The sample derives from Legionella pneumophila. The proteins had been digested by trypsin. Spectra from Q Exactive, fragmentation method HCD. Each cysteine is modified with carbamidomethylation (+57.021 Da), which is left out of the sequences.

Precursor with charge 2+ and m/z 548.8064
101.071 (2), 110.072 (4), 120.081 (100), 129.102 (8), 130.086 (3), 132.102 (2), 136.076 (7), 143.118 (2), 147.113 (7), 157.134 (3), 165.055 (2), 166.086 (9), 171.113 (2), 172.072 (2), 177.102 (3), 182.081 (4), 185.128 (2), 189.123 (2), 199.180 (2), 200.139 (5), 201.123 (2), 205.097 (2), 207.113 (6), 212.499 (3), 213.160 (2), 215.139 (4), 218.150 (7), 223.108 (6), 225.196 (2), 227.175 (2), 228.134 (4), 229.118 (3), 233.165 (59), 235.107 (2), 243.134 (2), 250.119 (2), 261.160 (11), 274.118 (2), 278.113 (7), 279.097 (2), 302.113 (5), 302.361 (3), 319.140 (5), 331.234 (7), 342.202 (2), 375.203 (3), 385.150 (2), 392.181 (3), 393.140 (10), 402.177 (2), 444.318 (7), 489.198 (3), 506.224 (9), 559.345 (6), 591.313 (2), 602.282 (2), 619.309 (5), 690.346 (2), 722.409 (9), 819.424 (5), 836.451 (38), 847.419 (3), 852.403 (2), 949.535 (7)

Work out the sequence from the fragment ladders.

With a charge of 2+, the precursor at m/z 548.8064 amounts to 1095.598 Da as a neutral molecule.

Start at 19.018 (water plus a proton) and follow the y series from the C-terminus:
y1 147.113: +128.095 = K
y2 218.150: +71.037 = A
y3 331.234: +113.084 = L/I
y4 444.318: +113.084 = L/I
y5 559.345: +115.027 = D
y6 722.409: +163.064 = Y
y7 836.451: +114.042 = N
y8 949.535: +113.084 = L/I
From the last y ion up to MH+: 147.07 = F

Series: b; read from: N-terminus; start: a proton (1.007):
b2 261.160: +260.153 = a gap that could be F + L/I
b3 375.203: +114.043 = N

matched_peptide = FLNYDLLAK; calculated_mass = 1095.596 Da. The steps do not tell L from I, so the letters chosen there are not shown by the ladders.

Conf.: almost certain, 99%
Ion assignments: F immonium at 120.081 | y1-H2O at 129.102 | y1-NH3 at 130.086 | Y immonium at 136.076 | y1 at 147.113 | int. LA-CO at 157.134 | int. LA at 185.128 | int. LL-CO at 199.180 | y2-H2O at 200.139 | y2-NH3 at 201.123 | y2 at 218.150 | int. LL at 227.175 | int. LN at 228.134 | int. DL at 229.118 | a2 at 233.165 | int. NY-CO at 250.119 | b2 at 261.160 | int. NY at 278.113 | int. YD at 279.097 | y3 at 331.234 | int. DLL at 342.202 | b3 at 375.203 | int. YDL at 392.181 | int. NYD at 393.140 | y4 at 444.318 | int. LNYD at 506.224 | y5 at 559.345 | y6 at 722.409 | y7-NH3 at 819.424 | y7 at 836.451 | y8 at 949.535